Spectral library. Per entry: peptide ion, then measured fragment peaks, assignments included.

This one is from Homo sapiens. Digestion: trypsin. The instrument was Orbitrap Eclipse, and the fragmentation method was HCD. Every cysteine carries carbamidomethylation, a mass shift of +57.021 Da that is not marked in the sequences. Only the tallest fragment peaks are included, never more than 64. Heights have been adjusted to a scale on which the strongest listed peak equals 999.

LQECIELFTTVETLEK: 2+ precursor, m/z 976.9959
1989.039 (173)
1988.067 (279)
1987.023 (161)
1712.855 (190) [y14 13C]
1711.848 (162) [y14]
1583.799 (186) [y13 13C]
1582.799 (141) [y13]
1457.765 (139)
1422.758 (241) [y12]
1421.734 (399)
1420.725 (359)
1344.671 (233)
1310.681 (403)
1309.661 (817)
1307.645 (999)
1290.648 (191)
1192.629 (768)
1192.148 (427)
1191.656 (156)
1181.665 (189)
1180.647 (351) [y10]
1135.594 (173)
1067.566 (408) [y9]
1065.558 (197)
962.568 (193)
951.482 (496)
920.491 (343) [y8]
913.481 (206)
863.496 (276)
822.420 (467)
819.447 (292) [y7]
673.340 (142)
636.330 (240)
619.327 (202) [y5]
547.283 (440)
530.258 (248)
523.246 (266)
519.293 (325)
514.197 (149) [b4-NH3]
502.264 (300)
490.290 (232) [y4]
448.217 (287)
436.213 (137)
401.110 (154)
396.257 (255)
371.190 (337) [b3]
311.106 (154)
290.081 (154)
277.154 (255)
271.140 (182)
268.164 (222)
258.107 (157)
249.158 (505)
242.148 (531) [b2]
229.043 (221)
229.014 (194)
225.123 (151) [b2-NH3]
200.139 (366)
197.128 (201)
175.118 (194)
169.134 (191)
136.075 (579)
131.118 (392)
129.102 (387) [y1-H2O]
P(correct): 99%

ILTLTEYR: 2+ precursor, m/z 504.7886
895.485 (174) [y7]
850.469 (267)
782.403 (999) [y6]
737.382 (518)
681.359 (267) [y5]
650.347 (147)
598.637 (93)
568.270 (268) [y4]
522.301 (99)
521.304 (129)
456.253 (114)
408.223 (158)
351.199 (93)
338.180 (165) [y2]
294.180 (386)
230.511 (71)
229.116 (94)
229.036 (355)
227.175 (245) [b2]
211.143 (175)
206.299 (78)
204.134 (93)
199.180 (360) [a2]
187.143 (160)
175.118 (150) [y1]
173.128 (158)
159.076 (151)
147.112 (132)
136.075 (264) [Imm-Y]
131.081 (144)
129.102 (229)
120.081 (189)
P(correct): 99%

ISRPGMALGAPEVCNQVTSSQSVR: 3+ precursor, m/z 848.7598
1641.626 (89)
1280.700 (132)
1279.672 (202) [b13]
1266.615 (153)
1265.581 (381) [y11]
1180.615 (242) [b12]
1105.562 (282) [y10]
1088.510 (85)
991.521 (263) [y9]
954.517 (999) [b10]
926.524 (353) [a10]
883.477 (166) [b9]
864.468 (236)
863.453 (579) [y8]
841.422 (224) [b16++]
831.386 (78) [y15++]
796.378 (125)
795.891 (144) [y14++]
787.379 (97) [y14-NH3++]
764.387 (993) [y7]
713.365 (92) [b7]
663.339 (285) [y6]
617.269 (113)
576.305 (118) [y5]
489.280 (96) [y4]
487.258 (89) [y9-H2O++]
326.169 (147) [PEV internal]
245.727 (72)
229.043 (241)
229.011 (187)
227.103 (262) [PE internal]
175.119 (120) [y1]
P(correct): 99%